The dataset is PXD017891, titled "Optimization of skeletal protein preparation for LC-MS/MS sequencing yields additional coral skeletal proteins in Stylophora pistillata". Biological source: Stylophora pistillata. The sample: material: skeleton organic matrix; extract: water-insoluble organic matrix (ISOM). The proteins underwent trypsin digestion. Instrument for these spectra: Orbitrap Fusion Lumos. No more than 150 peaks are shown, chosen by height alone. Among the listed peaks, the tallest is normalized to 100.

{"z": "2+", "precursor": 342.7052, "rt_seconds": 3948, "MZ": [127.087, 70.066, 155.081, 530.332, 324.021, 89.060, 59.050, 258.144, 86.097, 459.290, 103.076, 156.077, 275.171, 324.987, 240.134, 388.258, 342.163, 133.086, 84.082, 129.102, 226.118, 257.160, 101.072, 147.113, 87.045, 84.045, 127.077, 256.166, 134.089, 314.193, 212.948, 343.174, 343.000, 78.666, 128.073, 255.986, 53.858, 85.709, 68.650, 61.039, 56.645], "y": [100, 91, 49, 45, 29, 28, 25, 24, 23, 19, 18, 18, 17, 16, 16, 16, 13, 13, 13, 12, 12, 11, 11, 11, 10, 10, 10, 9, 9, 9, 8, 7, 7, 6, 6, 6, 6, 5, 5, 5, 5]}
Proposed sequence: GPAAIQK - probable, 95%
Mods: none
Formula: C30H53N9O9
Theoretical neutral mass: 683.3966 Da
Precursor mass error: -1.1 ppm
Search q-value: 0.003
Protein: Keratin, type I cytoskeletal 9 (KRT9, P35527)
Position in protein: 193-199
Organism: Homo sapiens
Precursor neutral mass: 683.396 Da
Marked peaks: 147.11: y1; 275.17: y2; 388.26: y3; 459.29: y4; 530.33: y5; 314.19: y6++; 155.08: b2; 226.12: b3; 129.10: y1-H2O; 258.14: y2-NH3; 257.16: y5-NH3++; 127.09: a2; 240.13: internal PAA; 256.17: internal AAI; 70.07: imm. P; 84.05: imm. Q-NH3; 84.08: imm. K-NH3; 86.10: imm. L/I; 101.07: imm. Q